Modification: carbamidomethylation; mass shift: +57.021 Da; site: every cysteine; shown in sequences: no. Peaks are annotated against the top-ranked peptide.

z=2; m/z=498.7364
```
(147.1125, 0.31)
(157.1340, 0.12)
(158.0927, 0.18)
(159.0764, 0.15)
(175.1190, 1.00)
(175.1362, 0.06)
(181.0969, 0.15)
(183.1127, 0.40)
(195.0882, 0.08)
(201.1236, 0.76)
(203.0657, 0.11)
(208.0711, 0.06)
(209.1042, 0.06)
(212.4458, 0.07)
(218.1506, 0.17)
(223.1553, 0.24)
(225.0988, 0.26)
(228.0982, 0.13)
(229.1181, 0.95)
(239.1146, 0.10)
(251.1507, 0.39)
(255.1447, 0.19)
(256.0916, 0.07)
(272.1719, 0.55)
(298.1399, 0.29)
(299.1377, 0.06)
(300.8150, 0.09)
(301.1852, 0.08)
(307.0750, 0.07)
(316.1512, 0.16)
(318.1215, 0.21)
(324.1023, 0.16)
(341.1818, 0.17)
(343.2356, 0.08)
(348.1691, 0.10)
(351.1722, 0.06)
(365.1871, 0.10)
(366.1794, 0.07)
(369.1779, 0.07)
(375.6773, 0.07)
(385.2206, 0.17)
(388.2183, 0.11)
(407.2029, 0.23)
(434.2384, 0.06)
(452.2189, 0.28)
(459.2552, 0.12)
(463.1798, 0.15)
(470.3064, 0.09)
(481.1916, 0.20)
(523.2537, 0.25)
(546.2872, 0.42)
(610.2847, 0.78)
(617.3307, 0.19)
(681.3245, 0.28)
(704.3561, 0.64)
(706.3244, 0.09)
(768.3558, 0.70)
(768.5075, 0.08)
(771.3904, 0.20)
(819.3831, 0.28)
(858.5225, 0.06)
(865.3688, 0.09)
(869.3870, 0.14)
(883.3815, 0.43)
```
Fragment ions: y1 147.11; a2 201.12; y2 218.15; b2 229.12; b3-H2O 298.14; y3-CH4SO 301.19; b3 316.15; y3 365.19; b4-H2O 369.18; y8-H2O(2+) 375.68; y4-CH4SO 388.22; y4 452.22; y5-CH4SO 459.26; y5 523.25; y6-CH4SO 546.29; y6 610.28; y7 681.32; y8-CH4SO 704.36; y8 768.36; y9-CH4SO 819.38; y9-H2O 865.37; y9 883.38
Proposed peptide: LDSASASM[Oxidation]AK
Estimated confidence: firm
Monoisotopic mass: 995.4594 Da | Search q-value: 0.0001 | Protein's organism: Rattus norvegicus | Observed mass: 995.458 Da | Residues the ladder does not order: none

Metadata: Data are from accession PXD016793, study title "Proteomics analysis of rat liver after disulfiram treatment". In terms of species, the sample is from Rattus norvegicus. Recorded for this sample: strain: Sprague-Dawley; material: liver; treatment: disulfiram; dose: 100 mg/kg body weight; medium: standard diet; time: 12 weeks. Protease used: trypsin. Instrument: Q Exactive; fragmentation: HCD.